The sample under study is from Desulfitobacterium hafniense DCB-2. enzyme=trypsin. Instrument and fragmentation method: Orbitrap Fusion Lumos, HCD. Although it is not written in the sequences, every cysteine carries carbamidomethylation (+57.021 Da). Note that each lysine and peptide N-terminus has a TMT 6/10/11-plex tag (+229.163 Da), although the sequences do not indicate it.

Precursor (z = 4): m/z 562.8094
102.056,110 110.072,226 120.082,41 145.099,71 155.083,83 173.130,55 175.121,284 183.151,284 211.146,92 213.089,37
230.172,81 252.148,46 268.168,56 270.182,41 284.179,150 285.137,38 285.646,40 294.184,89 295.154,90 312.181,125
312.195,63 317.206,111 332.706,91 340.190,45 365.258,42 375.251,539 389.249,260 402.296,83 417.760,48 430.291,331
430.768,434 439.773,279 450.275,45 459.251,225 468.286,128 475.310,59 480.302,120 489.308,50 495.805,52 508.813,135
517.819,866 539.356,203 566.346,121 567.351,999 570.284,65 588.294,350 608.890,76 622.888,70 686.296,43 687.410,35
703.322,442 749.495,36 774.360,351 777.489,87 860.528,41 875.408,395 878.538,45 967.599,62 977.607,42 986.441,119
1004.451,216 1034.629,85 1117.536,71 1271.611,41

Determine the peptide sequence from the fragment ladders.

The precursor ion (m/z 562.8094, charge 4+) has a neutral mass of 2247.208 Da.

y-ion series, C-terminus onward, starting at 19.018 (water plus a proton):
y1 175.121: +156.103 = R
y2 312.181: +137.060 = H
y3 459.251: +147.070 = F
y4 588.294: +129.043 = E
y5 703.322: +115.028 = D
y6 774.360: +71.038 = A
y7 875.408: +101.048 = T
y8 1004.451: +129.043 = E
y9 1117.536: +113.085 = L/I
y11 1271.611: +154.075 = a gap that could be G + P
Subtracting the last y ion from MH+: 976.60 = a gap, not read here

In the b series, reading runs from the N-terminus and begins at a proton (1.007):
b1 317.206: +316.199 = S with the terminal +229.16
b2 430.291: +113.085 = L/I
b3 567.351: +137.060 = H
b5 777.489: +210.138 = a gap that could be L/I + P
b6 878.538: +101.049 = T
b7 977.607: +99.069 = V
b8 1034.629: +57.022 = G

From b 1034.629, y 1117.536 and the neutral mass: 97.06 = P

So far the sequence reads SLH{210.138}TVGPLETADEFHR, with masses in place of the unread parts. Any L could be I.

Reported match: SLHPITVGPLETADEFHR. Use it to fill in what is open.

Gap 210.138 -> PI (210.137)
Its calculated mass is 2247.185 Da, and the precursor gives 2247.208.

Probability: 99%
Peak identities: {"175.121": "y1", "312.181": "y2", "459.251": "y3", "588.294": "y4", "703.322": "y5", "774.360": "y6", "875.408": "y7", "1004.451": "y8", "1117.536": "y9", "1271.611": "y11", "317.206": "b1", "430.291": "b2", "567.351": "b3", "284.179": "b3^2", "332.706": "b4^2", "777.489": "b5", "389.249": "b5^2", "878.538": "b6", "439.773": "b6^2", "977.607": "b7", "489.308": "b7^2", "1034.629": "b8", "517.819": "b8^2", "566.346": "b9^2", "622.888": "b10^2", "687.410": "b11^2", "295.154": "y2-NH3", "570.284": "y4-H2O", "285.646": "y4-H2O^2", "686.296": "y5-NH3", "986.441": "y8-H2O", "860.528": "b6-H2O", "430.768": "b6-H2O^2", "480.302": "b7-H2O^2", "508.813": "b8-H2O^2", "402.296": "a2", "539.356": "a3", "749.495": "a5", "155.083": "GP internal", "183.151": "PI-CO internal", "211.146": "PI internal", "268.168": "GPL internal", "285.137": "FH internal", "294.184": "PIT-H2O internal", "312.195": "PIT internal", "340.190": "PLE internal", "468.286": "PITVG internal", "102.056": "imm(E)", "110.072": "imm(H)", "120.082": "imm(F)", "230.172": "cleaved tag"}